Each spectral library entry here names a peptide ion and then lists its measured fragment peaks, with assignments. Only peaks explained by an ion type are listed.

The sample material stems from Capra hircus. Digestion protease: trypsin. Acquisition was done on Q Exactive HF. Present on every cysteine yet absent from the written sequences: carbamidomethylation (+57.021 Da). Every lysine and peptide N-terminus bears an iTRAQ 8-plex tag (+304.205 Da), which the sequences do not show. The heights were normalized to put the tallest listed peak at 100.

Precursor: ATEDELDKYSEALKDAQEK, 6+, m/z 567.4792
(101.071 14)(immonium Q)  (102.055 67)(immonium E)  (136.076 100)(immonium Y)  (288.119 12)(internal SEA)
(305.209 57)(whole tag)  (346.123 7)(internal TED)  (376.246 71)(b1)  (451.315 55)(y1)
(459.284 25)(b2-H2O)  (477.296 17)(b2)  (562.346 12)(y2-H2O)  (576.324 9)(y10+++)
(580.358 37)(y2)  (606.340 14)(b3)  (661.413 15)(internal LDK)  (663.895 8)(y6++)
(691.391 13)(y3-NH3)  (708.419 9)(y3)  (721.363 28)(b4)  (732.456 11)(internal ALKD)
(746.902 8)(b8-H2O++)  (755.918 12)(b8++)  (832.395 11)(b5-H2O)  (850.407 33)(b5)
ID confidence: very strong

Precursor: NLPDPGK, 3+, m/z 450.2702
(127.087 4)(internal PG-CO)  (155.082 3)(internal PG)  (185.092 12)(internal PD-CO)  (213.087 29)(internal PD)
(303.198 30)(y3++)  (305.208 9)(whole tag)  (391.255 8)(a1)  (419.251 100)(b1)
(504.340 17)(a2)  (508.336 39)(y2)  (532.336 21)(b2)  (605.387 26)(y3)
(720.414 2)(y4)  (744.416 6)(b4)
ID confidence: strong

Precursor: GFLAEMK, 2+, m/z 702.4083
(102.055 24)(immonium E)  (104.053 12)(immonium M)  (305.208 48)(whole tag)  (362.229 73)(b1)
(451.314 67)(y1)  (481.303 63)(a2)  (509.299 100)(b2)  (582.352 17)(y2)
(594.388 28)(a3)  (622.380 67)(b3)  (693.416 51)(b4)  (711.396 15)(y3)
(765.414 12)(y4-NH3)  (822.464 59)(b5)  (895.523 14)(y5)  (953.487 15)(b6)
ID confidence: very strong

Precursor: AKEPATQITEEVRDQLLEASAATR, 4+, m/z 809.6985
(101.072 16)(immonium Q)  (158.093 15)(y1-NH3)  (175.119 61)(y1)  (376.246 54)(b1)
(469.299 76)(b3++)  (576.310 35)(y6)  (705.361 16)(y7)  (715.399 36)(y13++)
(894.960 44)(y16++)  (951.504 26)(y17++)  (1015.545 19)(y18++)  (1059.571 19)(y10)
(1066.065 18)(y19++)  (1150.104 100)(y21++)  (1214.615 18)(y22++)
ID confidence: very strong

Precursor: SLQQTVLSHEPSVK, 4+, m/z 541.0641
(101.071 88)(immonium Q)  (102.055 21)(immonium E)  (110.071 98)(immonium H)  (305.209 28)(whole tag)
(354.139 19)(internal SHE)  (392.241 100)(b1)  (451.314 95)(y1)  (477.328 19)(a2)
(487.312 21)(b2-H2O)  (505.323 56)(b2)  (550.384 14)(y2)  (605.387 16)(a3)
(633.387 33)(b3)  (637.415 13)(y3)  (734.467 78)(y4)  (863.500 11)(y5)
ID confidence: very strong